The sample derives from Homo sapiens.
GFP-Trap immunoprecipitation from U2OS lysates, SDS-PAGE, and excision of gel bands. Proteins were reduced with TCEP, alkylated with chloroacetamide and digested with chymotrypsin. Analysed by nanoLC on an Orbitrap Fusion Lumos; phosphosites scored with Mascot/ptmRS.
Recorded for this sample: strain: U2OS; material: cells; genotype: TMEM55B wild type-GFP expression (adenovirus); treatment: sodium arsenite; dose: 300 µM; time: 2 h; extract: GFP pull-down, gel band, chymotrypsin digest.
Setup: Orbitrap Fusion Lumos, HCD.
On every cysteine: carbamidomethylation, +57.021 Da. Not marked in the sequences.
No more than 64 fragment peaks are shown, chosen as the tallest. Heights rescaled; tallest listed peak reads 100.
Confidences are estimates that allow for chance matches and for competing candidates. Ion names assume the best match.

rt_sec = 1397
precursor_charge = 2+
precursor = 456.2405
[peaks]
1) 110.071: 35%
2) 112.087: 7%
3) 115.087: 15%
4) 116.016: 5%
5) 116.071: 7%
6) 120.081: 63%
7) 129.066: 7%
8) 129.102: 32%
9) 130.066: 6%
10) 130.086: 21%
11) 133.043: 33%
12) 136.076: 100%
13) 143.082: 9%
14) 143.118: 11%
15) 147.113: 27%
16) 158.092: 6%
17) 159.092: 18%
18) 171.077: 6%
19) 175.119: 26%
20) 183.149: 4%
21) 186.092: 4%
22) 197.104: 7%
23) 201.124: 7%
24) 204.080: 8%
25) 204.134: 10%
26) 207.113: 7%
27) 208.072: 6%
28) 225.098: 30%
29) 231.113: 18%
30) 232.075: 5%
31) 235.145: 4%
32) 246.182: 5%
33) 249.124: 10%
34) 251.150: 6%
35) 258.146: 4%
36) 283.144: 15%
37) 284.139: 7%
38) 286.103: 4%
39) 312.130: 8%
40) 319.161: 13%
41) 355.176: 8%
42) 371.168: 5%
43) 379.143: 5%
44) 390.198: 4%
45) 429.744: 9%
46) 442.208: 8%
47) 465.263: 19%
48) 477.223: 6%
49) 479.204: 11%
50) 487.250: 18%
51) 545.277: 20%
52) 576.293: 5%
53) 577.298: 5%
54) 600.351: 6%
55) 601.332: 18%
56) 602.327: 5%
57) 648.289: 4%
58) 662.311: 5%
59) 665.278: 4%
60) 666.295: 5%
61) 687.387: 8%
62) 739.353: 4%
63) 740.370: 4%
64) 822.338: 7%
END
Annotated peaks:
ion	m/z
immonium H	110.07
y1-18	129.10
y1-17	130.09
y1	147.11
immonium W	159.09
a2	197.10
b2	225.10
y2	246.18
a3	284.14
b3	312.13
int PWA	355.18
int SPWA	442.21
y5	600.35
b6-18	648.29
b6	666.30
y6	687.39
Hits:
* SHSPWAVK (confidence 90%)
Mods: none
Matched intensity: 28%
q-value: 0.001
Species: Homo sapiens
Neutral mass: 910.466 Da
Cleavage: one end was not made by the enzyme